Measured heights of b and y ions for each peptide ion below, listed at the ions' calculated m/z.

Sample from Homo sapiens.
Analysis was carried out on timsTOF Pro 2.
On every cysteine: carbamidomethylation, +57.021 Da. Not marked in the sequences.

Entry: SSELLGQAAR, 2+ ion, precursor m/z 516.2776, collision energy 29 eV
m=304.114 i=31 = b3+
m=317.193 i=21 = y3+
m=417.198 i=20 = b4+
m=445.252 i=30 = y4+
m=502.273 i=22 = y5+
m=530.282 i=27 = b5+
m=587.304 i=6 = b6+
m=615.357 i=100 = y6+
m=715.362 i=13 = b7+
m=728.441 i=40 = y7+
m=786.399 i=10 = b8+
m=857.436 i=23 = b9+
m=857.484 i=31 = y8+
m=944.516 i=15 = y9+

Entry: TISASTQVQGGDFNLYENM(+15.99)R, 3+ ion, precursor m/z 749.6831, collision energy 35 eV
m=302.171 i=29 = b3+
m=373.208 i=33 = b4+
m=421.197 i=34 = y6++
m=436.197 i=30 = y3+
m=551.753 i=15 = y8++
m=565.240 i=66 = y4+
m=609.266 i=39 = y9++
m=666.288 i=43 = y11++
m=689.346 i=33 = b7+
m=728.303 i=100 = y5+
m=730.317 i=34 = y12++
m=779.851 i=57 = y13++
m=788.415 i=16 = b8+
m=841.387 i=79 = y6+
m=843.881 i=35 = y14++
m=894.404 i=27 = y15++
m=916.473 i=14 = b9+
m=937.921 i=23 = y16++
m=955.430 i=30 = y7+
m=973.495 i=36 = b10+
m=1016.955 i=31 = y18++
m=1102.499 i=27 = y8+
m=1145.543 i=6 = b12+
m=1331.568 i=50 = y11+
m=1406.655 i=14 = b14+
m=1459.627 i=6 = y12+
m=1519.739 i=25 = b15+

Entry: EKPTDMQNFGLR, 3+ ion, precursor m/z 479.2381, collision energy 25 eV
m=258.145 i=24 = b2+
m=288.203 i=16 = y2+
m=345.224 i=65 = y3+
m=355.198 i=25 = b3+
m=367.701 i=67 = y6++
m=433.221 i=44 = y7++
m=456.245 i=34 = b4+
m=472.711 i=50 = b8++
m=492.293 i=100 = y4+
m=546.245 i=34 = b9++
m=571.272 i=70 = b5+
m=589.785 i=49 = y10++
m=606.336 i=86 = y5+
m=702.313 i=51 = b6+
m=734.394 i=43 = y6+
m=830.371 i=23 = b7+
m=865.435 i=13 = y7+
m=944.414 i=25 = b8+
m=980.462 i=26 = y8+
m=1081.510 i=8 = y9+

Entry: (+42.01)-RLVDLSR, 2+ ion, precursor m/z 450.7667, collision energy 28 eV
m=262.151 i=9 = y2+
m=375.235 i=17 = y3+
m=490.262 i=52 = y4+
m=589.330 i=100 = y5+
m=639.382 i=14 = b5+
m=702.414 i=85 = y6+

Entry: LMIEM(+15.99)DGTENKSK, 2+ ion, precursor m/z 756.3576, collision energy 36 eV
m=245.132 i=56 = b2+
m=358.216 i=33 = b3+
m=476.283 i=24 = y4+
m=487.258 i=17 = b4+
m=605.325 i=71 = y5+
m=634.294 i=100 = b5+
m=706.373 i=37 = y6+
m=749.321 i=16 = b6+
m=763.394 i=56 = y7+
m=878.421 i=66 = y8+
m=1025.457 i=25 = y9+
m=1154.499 i=40 = y10+
m=1267.583 i=28 = y11+

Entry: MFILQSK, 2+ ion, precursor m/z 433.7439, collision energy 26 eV
m=234.145 i=9 = y2+
m=279.116 i=8 = b2+
m=362.203 i=12 = y3+
m=392.200 i=9 = b3+
m=475.287 i=42 = y4+
m=588.372 i=100 = y5+
m=735.440 i=79 = y6+

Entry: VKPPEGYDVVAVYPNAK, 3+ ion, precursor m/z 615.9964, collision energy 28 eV
m=429.246 i=91 = y4+
m=493.253 i=75 = b9++
m=592.309 i=14 = y5+
m=691.377 i=24 = y6+
m=709.372 i=59 = b13++
m=757.898 i=100 = b14++
m=762.414 i=80 = y7+
m=809.909 i=83 = y15++
m=886.430 i=11 = b8+
m=985.499 i=67 = b9+
m=1075.578 i=11 = y10+
m=1084.567 i=52 = b10+
m=1155.604 i=38 = b11+

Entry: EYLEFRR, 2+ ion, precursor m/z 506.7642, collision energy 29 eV
m=293.113 i=56 = b2+
m=331.220 i=71 = y2+
m=406.197 i=48 = b3+
m=478.288 i=99 = y3+
m=535.240 i=37 = b4+
m=607.331 i=100 = y4+
m=720.415 i=39 = y5+
m=838.409 i=66 = b6+
m=883.478 i=52 = y6+

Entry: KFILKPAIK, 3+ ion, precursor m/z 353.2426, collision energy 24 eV
m=260.197 i=75 = y2+
m=276.171 i=77 = b2+
m=428.287 i=100 = y4+
m=502.339 i=56 = b4+
m=556.382 i=52 = y5+
m=669.466 i=51 = y6+
m=782.550 i=77 = y7+

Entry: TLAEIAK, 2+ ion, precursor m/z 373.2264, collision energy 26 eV
m=215.139 i=13 = b2+
m=218.150 i=21 = y2+
m=286.176 i=16 = b3+
m=331.234 i=23 = y3+
m=415.219 i=15 = b4+
m=460.277 i=20 = y4+
m=528.303 i=5 = b5+
m=531.314 i=100 = y5+
m=644.398 i=31 = y6+

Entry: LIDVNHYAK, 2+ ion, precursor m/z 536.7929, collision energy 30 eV
m=218.150 i=2 = y2+
m=227.175 i=5 = b2+
m=342.202 i=12 = b3+
m=381.213 i=9 = y3+
m=441.271 i=3 = b4+
m=518.272 i=11 = y4+
m=555.314 i=1 = b5+
m=632.315 i=14 = y5+
m=692.373 i=4 = b6+
m=731.383 i=16 = y6+
m=846.410 i=100 = y7+
m=855.436 i=4 = b7+
m=926.473 i=3 = b8+
m=959.495 i=17 = y8+

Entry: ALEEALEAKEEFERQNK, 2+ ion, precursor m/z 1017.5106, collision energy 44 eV
m=314.171 i=95 = b3+
m=443.214 i=60 = b4+
m=514.251 i=100 = b5+
m=545.315 i=54 = y4+
m=627.335 i=68 = b6+
m=674.358 i=18 = y5+
m=756.377 i=56 = b7+
m=827.415 i=59 = b8+
m=1079.512 i=72 = y8+
m=1207.607 i=13 = y9+
m=1407.686 i=29 = y11+

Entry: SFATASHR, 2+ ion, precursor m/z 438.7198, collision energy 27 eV
m=235.108 i=5 = b2+
m=306.145 i=8 = b3+
m=312.178 i=7 = y2+
m=399.210 i=9 = y3+
m=470.247 i=10 = y4+
m=478.230 i=3 = b5+
m=565.262 i=4 = b6+
m=571.295 i=53 = y5+
m=642.332 i=100 = y6+
m=789.400 i=7 = y7+

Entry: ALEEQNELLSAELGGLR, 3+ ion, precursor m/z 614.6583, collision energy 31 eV
m=288.203 i=5 = y2+
m=314.171 i=17 = b3+
m=345.224 i=12 = y3+
m=402.246 i=60 = y4+
m=443.214 i=21 = b4+
m=458.267 i=12 = y9++
m=515.330 i=30 = y5+
m=571.272 i=10 = b5+
m=636.351 i=16 = y12++
m=644.373 i=50 = y6+
m=685.315 i=10 = b6+
m=715.410 i=28 = y7+
m=764.902 i=17 = y14++
m=802.442 i=100 = y8+
m=814.358 i=27 = b7+
m=829.423 i=4 = y15++
m=915.526 i=61 = y9+
m=927.442 i=20 = b8+
m=1028.610 i=9 = y10+
m=1040.526 i=4 = b9+
m=1127.558 i=5 = b10+
m=1157.652 i=10 = y11+
m=1327.638 i=4 = b12+